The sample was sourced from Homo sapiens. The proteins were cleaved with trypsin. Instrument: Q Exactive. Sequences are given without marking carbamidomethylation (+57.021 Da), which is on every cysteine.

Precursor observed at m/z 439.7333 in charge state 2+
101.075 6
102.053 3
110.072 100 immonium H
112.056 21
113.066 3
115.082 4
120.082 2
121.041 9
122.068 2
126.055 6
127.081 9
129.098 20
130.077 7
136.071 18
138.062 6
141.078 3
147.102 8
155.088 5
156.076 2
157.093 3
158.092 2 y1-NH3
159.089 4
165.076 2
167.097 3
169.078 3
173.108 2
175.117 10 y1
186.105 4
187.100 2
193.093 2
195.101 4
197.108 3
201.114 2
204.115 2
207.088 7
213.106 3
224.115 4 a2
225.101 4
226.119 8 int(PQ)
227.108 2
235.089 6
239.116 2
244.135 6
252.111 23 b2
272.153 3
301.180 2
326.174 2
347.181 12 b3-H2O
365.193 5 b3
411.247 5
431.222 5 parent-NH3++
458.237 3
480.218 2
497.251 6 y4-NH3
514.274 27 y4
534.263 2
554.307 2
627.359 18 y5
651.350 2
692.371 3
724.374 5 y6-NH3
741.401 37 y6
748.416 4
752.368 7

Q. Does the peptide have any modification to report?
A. No, none to report.

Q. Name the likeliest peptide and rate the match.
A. HNLPQNR
Estimated probability: 90%

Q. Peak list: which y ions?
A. y1, y4, y5 and y6.

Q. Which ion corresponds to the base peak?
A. m/z: 110.072 | Ion: immonium H | Description: the immonium ion of histidine

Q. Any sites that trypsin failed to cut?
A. None present.